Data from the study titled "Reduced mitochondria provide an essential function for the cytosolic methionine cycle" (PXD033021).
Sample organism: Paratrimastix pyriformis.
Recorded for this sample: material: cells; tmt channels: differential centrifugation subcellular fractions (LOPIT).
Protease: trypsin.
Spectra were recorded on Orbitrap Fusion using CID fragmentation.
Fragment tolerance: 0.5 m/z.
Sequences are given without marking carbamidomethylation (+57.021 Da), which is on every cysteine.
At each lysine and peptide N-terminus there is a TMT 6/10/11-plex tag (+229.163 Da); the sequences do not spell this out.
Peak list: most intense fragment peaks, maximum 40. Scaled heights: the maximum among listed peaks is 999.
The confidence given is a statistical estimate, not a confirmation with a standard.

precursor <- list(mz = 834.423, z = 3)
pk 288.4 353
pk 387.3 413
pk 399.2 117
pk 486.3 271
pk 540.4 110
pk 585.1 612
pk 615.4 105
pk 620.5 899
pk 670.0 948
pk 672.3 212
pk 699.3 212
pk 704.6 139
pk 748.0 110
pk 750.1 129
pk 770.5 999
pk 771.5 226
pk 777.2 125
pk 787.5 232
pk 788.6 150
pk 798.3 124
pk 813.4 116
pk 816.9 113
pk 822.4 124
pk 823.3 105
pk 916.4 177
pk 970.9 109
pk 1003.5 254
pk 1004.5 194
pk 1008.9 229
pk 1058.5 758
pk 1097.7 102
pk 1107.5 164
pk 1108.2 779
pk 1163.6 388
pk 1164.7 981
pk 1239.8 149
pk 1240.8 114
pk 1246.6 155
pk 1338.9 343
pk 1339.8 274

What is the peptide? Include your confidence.
VCPLAPTEAAVCSEDGEVVLR (0.99)

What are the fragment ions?
b5 (770.5), b11^2 (670.0), b10^2 (620.5), b18^2 (1058.5), b9^2 (585.1), y3 (387.3), y10 (1163.6), y2 (288.4), b11 (1338.9), b11 M+1 (1339.8), y4 (486.3), y9 (1003.5), y7 (787.5), b17^2 (1008.9), b5 M+1 (771.5), b4 (699.3), y6 (672.3), y9 M+1 (1004.5), y8 (916.4), b19^2 (1107.5), y7 M+1 (788.6), b10 (1239.8), b12^2 (750.1), b10 M+1 (1240.8), y5 (615.4), b8 (1097.7)

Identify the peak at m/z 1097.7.
The peak at m/z 1097.7 is b8: the first 8 residues (VCPLAPTE), charge 1+.

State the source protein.
Dynein intermediate chain 2 (PAPYR_2224, A0ABQ8UPV8), residues 405 to 425.

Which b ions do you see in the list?
b4, b5, b8, b9, b10, b11, b12, b17, b18 and b19.